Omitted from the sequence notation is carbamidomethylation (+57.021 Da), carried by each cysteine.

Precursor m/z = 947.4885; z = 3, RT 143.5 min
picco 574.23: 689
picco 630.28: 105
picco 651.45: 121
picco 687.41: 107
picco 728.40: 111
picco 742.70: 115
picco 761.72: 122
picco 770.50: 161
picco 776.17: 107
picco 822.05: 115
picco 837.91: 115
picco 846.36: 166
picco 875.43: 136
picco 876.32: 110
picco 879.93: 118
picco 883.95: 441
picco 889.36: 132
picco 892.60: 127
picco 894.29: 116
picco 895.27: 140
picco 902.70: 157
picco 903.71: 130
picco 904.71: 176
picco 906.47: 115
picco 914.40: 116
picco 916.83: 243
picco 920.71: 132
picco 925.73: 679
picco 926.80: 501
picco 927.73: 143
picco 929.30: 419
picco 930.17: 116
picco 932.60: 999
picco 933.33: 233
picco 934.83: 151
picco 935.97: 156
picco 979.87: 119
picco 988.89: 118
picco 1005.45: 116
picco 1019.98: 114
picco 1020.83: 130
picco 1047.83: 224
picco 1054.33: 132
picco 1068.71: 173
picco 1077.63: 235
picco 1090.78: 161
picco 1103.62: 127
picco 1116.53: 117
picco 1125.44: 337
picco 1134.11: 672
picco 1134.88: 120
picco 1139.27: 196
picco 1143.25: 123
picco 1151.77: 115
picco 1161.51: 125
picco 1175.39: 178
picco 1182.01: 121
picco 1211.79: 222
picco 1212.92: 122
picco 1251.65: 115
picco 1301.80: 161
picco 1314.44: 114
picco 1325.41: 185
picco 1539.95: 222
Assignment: NVLFFSRLLDGNYPDTTSLIPQDSK
P(correct): 90%
Other candidates: nothing close
Mods: none; Backbone bonds with an ion: 6 of 24; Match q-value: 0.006; Protein match: Beta sliding clamp (dnaN, P05649); Location: 237-261; Neutral mass: 2839.444 Da; Stretches of unproven order: N1-V2, L3-L8, D10-Y13, P14-L19, P21-K25
Peak annotations:
574.23	y5
651.45	y12++
687.41	y6
761.72	b13-H2O++
770.50	b13++
932.60	y17++
1077.63	b19++
1090.78	b9
1125.44	b20-H2O++
1134.11	b20++
1301.80	y12
1314.44	y23++
1539.95	b13

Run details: The origin of the sample is Bacillus subtilis subsp. subtilis str. 168. Proteins were digested with trypsin. Acquired with CID fragmentation. Low-resolution MS/MS; allow 0.5 m/z on fragment masses.